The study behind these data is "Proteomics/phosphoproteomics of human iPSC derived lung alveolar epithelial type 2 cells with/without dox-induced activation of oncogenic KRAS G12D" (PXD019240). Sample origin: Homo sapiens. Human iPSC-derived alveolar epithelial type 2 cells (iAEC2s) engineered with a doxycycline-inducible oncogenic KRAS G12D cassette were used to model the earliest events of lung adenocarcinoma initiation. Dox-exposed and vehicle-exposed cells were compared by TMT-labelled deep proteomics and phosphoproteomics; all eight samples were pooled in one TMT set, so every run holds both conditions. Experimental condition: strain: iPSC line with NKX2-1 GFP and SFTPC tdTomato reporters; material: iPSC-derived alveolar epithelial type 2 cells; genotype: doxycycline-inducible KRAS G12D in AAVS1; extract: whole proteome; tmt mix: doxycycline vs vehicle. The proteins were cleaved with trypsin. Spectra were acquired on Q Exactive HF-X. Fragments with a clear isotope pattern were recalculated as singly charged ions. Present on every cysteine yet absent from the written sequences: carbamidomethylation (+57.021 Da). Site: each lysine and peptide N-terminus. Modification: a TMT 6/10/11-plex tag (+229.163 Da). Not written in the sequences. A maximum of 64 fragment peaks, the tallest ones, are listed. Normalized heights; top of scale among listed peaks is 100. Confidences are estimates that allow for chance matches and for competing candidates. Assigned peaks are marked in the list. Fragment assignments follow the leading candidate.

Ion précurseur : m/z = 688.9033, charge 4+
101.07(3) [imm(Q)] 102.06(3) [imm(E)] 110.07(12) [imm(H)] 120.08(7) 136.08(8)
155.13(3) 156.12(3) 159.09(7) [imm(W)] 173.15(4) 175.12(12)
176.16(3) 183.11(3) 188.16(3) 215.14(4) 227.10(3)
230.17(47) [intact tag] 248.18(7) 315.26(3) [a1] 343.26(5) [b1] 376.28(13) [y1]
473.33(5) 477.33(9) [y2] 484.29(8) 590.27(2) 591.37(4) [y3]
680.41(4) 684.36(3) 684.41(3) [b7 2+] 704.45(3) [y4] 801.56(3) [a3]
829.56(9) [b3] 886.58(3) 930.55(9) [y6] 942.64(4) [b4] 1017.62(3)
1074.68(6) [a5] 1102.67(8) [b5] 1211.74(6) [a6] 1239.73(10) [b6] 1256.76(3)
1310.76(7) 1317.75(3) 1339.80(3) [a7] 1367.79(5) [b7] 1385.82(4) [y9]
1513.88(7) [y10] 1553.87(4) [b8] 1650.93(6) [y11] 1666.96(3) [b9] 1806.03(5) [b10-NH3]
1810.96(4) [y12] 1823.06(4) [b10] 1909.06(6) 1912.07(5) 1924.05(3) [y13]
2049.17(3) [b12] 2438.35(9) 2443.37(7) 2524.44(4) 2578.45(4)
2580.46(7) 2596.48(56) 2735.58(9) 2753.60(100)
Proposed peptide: LKELCHQWLRPEINTK
Confidence: 99%
Modifications: only the fixed ones | Elemental formula: C116[13C]12H209N30[15N]3O31S | Error: +0.5 ppm | Explained intensity: 42% | Bonds covered: 13 of 15 | Organism: Homo sapiens